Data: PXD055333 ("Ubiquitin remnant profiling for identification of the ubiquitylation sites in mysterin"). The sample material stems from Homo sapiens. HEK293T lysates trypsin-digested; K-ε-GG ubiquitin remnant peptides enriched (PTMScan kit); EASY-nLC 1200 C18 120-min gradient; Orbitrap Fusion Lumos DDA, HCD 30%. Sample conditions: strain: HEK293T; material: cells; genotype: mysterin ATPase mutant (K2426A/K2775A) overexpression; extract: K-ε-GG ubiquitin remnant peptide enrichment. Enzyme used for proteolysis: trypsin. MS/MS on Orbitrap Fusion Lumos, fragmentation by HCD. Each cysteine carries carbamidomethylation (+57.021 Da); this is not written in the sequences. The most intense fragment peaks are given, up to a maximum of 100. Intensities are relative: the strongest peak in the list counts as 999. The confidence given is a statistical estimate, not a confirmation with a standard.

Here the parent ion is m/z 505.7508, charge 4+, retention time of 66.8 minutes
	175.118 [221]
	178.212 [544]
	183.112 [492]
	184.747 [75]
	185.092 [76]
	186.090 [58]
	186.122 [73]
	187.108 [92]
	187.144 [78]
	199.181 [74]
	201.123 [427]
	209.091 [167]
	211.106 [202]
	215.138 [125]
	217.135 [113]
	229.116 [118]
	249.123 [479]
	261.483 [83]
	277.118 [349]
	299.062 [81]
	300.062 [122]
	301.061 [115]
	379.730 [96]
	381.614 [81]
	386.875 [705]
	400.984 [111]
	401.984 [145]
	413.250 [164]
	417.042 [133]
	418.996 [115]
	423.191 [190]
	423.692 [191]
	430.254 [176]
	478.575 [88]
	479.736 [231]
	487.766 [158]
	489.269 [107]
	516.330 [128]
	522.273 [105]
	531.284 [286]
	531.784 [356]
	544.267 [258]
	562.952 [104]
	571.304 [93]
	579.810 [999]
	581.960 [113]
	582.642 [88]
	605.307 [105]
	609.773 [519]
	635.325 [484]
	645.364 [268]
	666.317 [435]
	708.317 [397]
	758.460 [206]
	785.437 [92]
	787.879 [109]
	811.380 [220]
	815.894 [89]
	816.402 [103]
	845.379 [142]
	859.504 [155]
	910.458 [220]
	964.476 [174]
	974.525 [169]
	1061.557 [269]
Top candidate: FELGK(+114.04)LMELHGEGSSSGK
Match probability: 90%
Other possibilities: n/a
Modifications: a diglycine remnant of ubiquitin on K5 | Molecular formula: C86H138N24O30S | Monoisotopic mass: 2018.9731 Da | Precursor mass error: +0.5 ppm | Explained intensity: 28% | Cleavages seen: 7 of 17 | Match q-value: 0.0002 | Organism: Homo sapiens | Measured neutral mass: 2018.974 Da
Identified fragments:
- 186.122: y2-H2O
- 187.108: y2-NH3
- 249.123: a2
- 277.118: b2
- 413.250: int. LGK(+114.04)
- 423.191: y9++
- 423.692: y9++ isotope
- 479.736: y10++
- 544.267: y15+++
- 581.960: y16+++
- 609.773: y12++
- 666.317: y13++
- 708.317: y8
- 815.894: y15++
- 816.402: y15++ isotope
- 845.379: y9